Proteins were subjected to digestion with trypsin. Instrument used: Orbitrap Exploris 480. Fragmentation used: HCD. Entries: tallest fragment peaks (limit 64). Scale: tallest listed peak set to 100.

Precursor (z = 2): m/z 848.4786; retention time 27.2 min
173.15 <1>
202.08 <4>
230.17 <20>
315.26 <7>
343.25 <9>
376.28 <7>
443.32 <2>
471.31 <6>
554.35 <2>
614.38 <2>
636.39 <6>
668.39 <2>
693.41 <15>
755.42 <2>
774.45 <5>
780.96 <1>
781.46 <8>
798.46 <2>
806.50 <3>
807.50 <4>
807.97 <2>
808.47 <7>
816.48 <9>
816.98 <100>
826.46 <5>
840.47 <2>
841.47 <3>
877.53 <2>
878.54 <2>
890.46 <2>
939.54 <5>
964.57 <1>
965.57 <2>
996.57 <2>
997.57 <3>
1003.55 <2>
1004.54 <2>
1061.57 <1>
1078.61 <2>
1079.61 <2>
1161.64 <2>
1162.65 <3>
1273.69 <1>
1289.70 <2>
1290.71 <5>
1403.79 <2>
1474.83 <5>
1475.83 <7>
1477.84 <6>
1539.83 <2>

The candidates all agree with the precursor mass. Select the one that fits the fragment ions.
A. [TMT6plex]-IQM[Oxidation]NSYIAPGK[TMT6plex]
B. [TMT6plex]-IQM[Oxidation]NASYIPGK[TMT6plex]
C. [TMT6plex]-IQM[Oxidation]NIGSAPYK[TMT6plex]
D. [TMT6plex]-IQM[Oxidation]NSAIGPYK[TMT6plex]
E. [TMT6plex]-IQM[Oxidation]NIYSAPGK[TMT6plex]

[TMT6plex]-IQM[Oxidation]NSAIGPYK[TMT6plex], candidate D. The counts of b and y ions that match are 6 for A, 7 for B, 6 for C, 11 for D and 5 for E.

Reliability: near certain
Peak labels: y1 (376.28); y3 (636.39); y4 (693.41); y5 (806.50); y6 (877.53); y7 (964.57); y8 (1078.61); b1 (343.25); b2 (471.31); b6 (890.46); b7 (1003.55); y9-CH4SO (1161.64); y10-CH4SO (1289.70); b3-CH4SO (554.35); b4-CH4SO (668.39); b5-CH4SO (755.42); b6-CH4SO (826.46); b7-CH4SO (939.54); b8-CH4SO (996.57); a1 (315.26); a2 (443.32); p-CH4SO^2+ (816.48); intact tag (230.17); b8-CH4SO isotope (997.57); b7 isotope (1004.54)